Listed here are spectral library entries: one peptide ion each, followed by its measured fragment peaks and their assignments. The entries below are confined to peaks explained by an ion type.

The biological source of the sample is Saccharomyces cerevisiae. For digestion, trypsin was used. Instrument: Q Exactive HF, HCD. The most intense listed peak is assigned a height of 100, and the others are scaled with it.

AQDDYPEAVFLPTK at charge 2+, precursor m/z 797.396
101.071 18 imm. Q
102.055 14 imm. E
120.081 26 imm. F
129.102 27 y1-H2O
130.086 14 y1-NH3
136.076 75 imm. Y
147.113 31 y1
183.077 52 b2-NH3
200.103 77 b2
248.161 15 y2
298.140 34 internal-PEA
315.130 22 b3
345.214 100 y3
359.119 13 internal-QDD
394.125 14 internal-DDY
397.209 23 internal-PEAV
402.161 14 a4
430.156 25 b4
458.298 32 y4
544.277 24 internal-PEAVF
605.366 25 y5
657.364 24 internal-PEAVFL
1001.569 80 y9
1394.682 16 y12
Certainty: very high, 99%

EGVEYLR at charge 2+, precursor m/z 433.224
102.055 15 a1
136.076 100 imm. Y
158.092 6 y1-NH3
159.076 3 a2
169.061 8 b2-H2O
175.119 37 y1
187.071 6 b2
201.123 7 internal-VE-CO
229.118 6 internal-VE
268.129 4 b3-H2O
271.176 11 y2-NH3
288.203 16 y2
451.267 27 y3
562.299 16 y4-H2O
580.309 30 y4
679.381 4 y5
736.402 4 y6
Certainty: very high, 99%

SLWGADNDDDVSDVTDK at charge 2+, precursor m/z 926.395
129.103 8 y1-H2O
130.087 5 y1-NH3
147.113 12 y1
159.092 100 imm. W
173.129 23 a2
201.123 10 b2
230.077 2 internal-DN
244.109 11 internal-WG
262.140 10 y2
315.144 5 internal-WGA
363.187 22 y3
387.204 4 b3
426.209 3 b4-H2O
430.172 7 internal-WGAD
444.224 11 b4
487.269 2 a5
515.262 2 b5
577.282 8 y5
664.315 24 y6
817.830 2 y15-NH3²⁺
826.343 6 y15²⁺
878.411 9 y8
993.438 10 y9
1108.463 8 y10
1222.506 10 y11
1337.535 12 y12
1408.567 6 y13
1465.594 15 y14
Certainty: very high, 99%

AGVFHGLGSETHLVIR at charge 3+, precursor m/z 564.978
101.071 8 a2
102.055 11 imm. E
110.072 100 imm. H
120.081 82 imm. F
175.119 34 y1
200.139 13 a3
228.134 28 b3
288.204 10 y2
369.735 16 y6²⁺
387.272 29 y3
484.268 9 a5
489.271 8 y13³⁺
500.356 47 y4
506.284 14 y9²⁺
512.264 8 b5
591.335 25 y11²⁺
637.416 18 y5
659.866 29 y12²⁺
1011.560 15 y9
1038.509 8 b11-H2O
1181.669 14 y11
Certainty: very high, 99%

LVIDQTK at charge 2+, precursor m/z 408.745
101.071 15 imm. Q
129.102 31 y1-H2O
130.087 12 y1-NH3
147.113 17 y1
185.165 100 a2
213.160 20 b2
248.160 20 y2
357.176 10 internal-IDQ
358.209 12 y3-H2O
359.192 19 y3-NH3
376.219 14 y3
458.226 5 internal-IDQT
491.247 25 y4
586.321 5 y5-H2O
604.330 57 y5
703.402 13 y6
Certainty: very high, 99%